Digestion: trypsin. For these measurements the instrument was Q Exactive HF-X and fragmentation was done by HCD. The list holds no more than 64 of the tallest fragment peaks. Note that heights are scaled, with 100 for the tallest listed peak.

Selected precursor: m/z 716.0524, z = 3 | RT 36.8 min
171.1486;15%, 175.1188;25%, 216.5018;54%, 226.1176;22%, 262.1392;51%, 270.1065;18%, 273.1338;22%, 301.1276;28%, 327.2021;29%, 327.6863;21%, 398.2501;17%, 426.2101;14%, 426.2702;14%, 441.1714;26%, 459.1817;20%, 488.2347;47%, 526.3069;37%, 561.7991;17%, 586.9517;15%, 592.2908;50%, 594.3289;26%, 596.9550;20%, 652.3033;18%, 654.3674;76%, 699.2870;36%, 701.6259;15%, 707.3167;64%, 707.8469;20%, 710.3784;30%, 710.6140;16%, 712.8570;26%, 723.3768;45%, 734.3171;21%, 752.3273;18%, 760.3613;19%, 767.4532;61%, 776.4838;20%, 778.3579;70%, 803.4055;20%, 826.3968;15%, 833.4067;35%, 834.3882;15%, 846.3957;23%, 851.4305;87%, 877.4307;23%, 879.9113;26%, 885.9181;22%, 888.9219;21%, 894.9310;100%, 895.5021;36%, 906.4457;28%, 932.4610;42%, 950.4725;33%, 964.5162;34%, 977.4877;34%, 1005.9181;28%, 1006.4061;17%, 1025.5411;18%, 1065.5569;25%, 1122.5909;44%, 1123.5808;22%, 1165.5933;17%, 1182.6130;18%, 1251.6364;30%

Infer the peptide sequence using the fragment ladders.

The precursor, m/z 716.0524 with charge state 3+, has neutral mass 2145.135 Da.

y-ion series, C-terminus onward, starting at 19.018 (water plus a proton):
y1 175.1188: +156.1010 = R
y ion 594.3289: +419.2101 = a gap that this step does not resolve
y ion 723.3768: +129.0479 = E
y ion 851.4305: +128.0537 = Q
y ion 964.5162: +113.0857 = L/I
y ion 1065.5569: +101.0407 = T
y ion 1122.5909: +57.0340 = G
y ion 1251.6364: +129.0455 = E
Delta (MH+ - last y): 894.51 = a gap that this step does not resolve

b series, read from the N-terminus, beginning at a proton (1.007):
b ion 398.2501: +397.2428 = a gap that this step does not resolve
b ion 526.3069: +128.0568 = Q
b ion 654.3674: +128.0605 = Q
b ion 767.4532: +113.0858 = L/I
b ion 895.5021: +128.0489 = Q
b ion 1182.6130: +287.1109 = tentatively T + W, order unknown

Result: <gap 397.2428>QQLQEGTLQE<gap 419.2101>R, incomplete where a mass is shown. L = Leu or Ile.

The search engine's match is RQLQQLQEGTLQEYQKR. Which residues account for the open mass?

RQL weighs 397.244, for the gap of 397.2428.
YQK weighs 419.217, for the gap of 419.2101.
Calculated mass 2145.129 Da; observed 2145.135 Da.

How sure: 0.99
Peak assignments:
175.1188: y1
594.3289: y4
723.3768: y5
851.4305: y6
964.5162: y7
1065.5569: y8
1122.5909: y9
561.7991: y9(2+)
1251.6364: y10
398.2501: b3
526.3069: b4
654.3674: b5
327.6863: b5(2+)
767.4532: b6
895.5021: b7
1182.6130: b10
1165.5933: b10-17
710.3784: precursor-17(3+)